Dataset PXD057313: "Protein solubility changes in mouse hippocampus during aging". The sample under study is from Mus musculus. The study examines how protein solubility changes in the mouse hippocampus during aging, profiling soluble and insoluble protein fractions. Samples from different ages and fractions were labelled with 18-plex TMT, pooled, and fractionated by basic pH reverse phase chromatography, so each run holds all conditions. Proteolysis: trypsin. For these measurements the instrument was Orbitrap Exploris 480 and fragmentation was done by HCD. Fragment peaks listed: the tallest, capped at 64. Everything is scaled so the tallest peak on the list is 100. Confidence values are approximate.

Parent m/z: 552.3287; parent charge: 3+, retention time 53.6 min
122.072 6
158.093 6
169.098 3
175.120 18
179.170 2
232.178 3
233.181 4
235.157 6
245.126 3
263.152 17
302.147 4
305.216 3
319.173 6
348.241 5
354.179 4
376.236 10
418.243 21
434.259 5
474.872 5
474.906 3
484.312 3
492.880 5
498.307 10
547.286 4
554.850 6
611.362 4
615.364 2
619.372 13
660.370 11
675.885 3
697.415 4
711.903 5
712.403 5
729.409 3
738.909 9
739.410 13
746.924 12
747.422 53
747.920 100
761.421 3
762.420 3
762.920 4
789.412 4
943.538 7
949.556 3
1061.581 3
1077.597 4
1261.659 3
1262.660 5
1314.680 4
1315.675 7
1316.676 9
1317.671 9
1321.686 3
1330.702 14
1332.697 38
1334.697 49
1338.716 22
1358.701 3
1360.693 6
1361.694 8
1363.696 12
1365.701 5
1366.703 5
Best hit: [+304.2071]-EK[+304.2071]VSGQVGSR (90%)
Mods: a TMTpro tag on the N-terminus and a TMTpro tag on K2
Chemical formula: C58[13C]14H125N17[15N]4O22
Cleavages seen: 6 of 9
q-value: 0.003
Source protein: E3 ubiquitin-protein ligase MIB1 (Mib1, Q80SY4)
Taxon: Mus musculus
Residues the ladder does not order: V3-Q6
Peak labels:
* 158.09 = y1-NH3+
* 175.12 = y1+
* 245.13 = y2-NH3+
* 302.15 = y3-NH3+
* 305.22 = tag ion
* 319.17 = y3+
* 418.24 = y4+
* 434.26 = b1+
* 611.36 = y9++
* 619.37 = b6++
* 697.42 = b8++
* 789.41 = y8+